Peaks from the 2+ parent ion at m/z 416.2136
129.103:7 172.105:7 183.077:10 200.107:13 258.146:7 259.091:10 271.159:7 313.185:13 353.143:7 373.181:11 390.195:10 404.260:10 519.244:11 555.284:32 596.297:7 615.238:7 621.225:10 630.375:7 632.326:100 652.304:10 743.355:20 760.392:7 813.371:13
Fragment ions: 390.195 -> y3 +NEK, 519.244 -> y4 +E, 632.326 -> y5 +L, 760.392 -> y6 +Q, 200.107 -> b2 +AQ, 313.185 -> b3 +L, 129.103 -> y1-H2O, 258.146 -> y2-H2O, 743.355 -> y6-NH3, 183.077 -> b2-NH3, 172.105 -> a2
Candidate: AQLENEK
Reliability: high
PTMs: none
Mass error: -0.9 ppm
Bonds covered: 4 of 6
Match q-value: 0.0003
Order not fixed by the main ion series: N5-K7

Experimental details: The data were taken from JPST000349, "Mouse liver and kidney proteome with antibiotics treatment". Sampled organism(s): Mus musculus. The study asks how dysbiosis (altered gut flora, for example after antibiotic treatment) changes protein levels in mouse liver and kidney, focusing on drug-metabolizing enzymes and transporters relevant to pharmacokinetics. Protease used: trypsin. Analysis was carried out on TripleTOF 5600.